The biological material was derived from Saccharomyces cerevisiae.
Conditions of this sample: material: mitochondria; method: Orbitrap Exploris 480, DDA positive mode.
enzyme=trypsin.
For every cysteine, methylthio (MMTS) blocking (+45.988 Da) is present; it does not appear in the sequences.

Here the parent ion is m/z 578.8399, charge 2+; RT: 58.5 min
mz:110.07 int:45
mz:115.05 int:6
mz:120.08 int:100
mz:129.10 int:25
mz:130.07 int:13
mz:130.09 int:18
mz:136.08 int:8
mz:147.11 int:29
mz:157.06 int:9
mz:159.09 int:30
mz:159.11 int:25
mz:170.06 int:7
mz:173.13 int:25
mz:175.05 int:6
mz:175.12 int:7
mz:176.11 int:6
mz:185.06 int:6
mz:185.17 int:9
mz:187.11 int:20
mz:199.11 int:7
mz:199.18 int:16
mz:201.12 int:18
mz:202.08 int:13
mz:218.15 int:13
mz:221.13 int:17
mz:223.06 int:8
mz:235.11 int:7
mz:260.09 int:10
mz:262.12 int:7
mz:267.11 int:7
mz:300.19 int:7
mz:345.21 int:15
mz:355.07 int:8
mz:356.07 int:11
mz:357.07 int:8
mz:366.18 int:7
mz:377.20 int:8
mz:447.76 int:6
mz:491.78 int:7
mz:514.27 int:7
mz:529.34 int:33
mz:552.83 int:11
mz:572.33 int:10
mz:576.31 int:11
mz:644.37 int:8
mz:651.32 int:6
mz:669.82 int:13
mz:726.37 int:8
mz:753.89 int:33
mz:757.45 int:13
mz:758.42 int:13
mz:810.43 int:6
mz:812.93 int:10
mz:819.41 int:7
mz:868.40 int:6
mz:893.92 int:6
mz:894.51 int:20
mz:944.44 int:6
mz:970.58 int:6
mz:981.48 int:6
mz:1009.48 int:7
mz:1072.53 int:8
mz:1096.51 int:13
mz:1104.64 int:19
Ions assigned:
147.11	y1+ +K
345.21	y3+ +PT
758.42	y6+ +WNI
970.58	y8+ +LV
187.11	b2+ +SV
300.19	b3+ +L
129.10	y1-H2O+
130.09	y1-NH3+
159.11	a2+
159.09	immonium W
Ranking: {"SVLVWNIPTK": "secure"}
Formula: C55H89N13O14
Calculated monoisotopic mass: 1155.6652 Da
Bond coverage: 5 of 9
From protein: Protein PET54 (PET54, P10834)
Protein positions: 199-208
Organism: Saccharomyces cerevisiae
Neutral mass: 1155.665 Da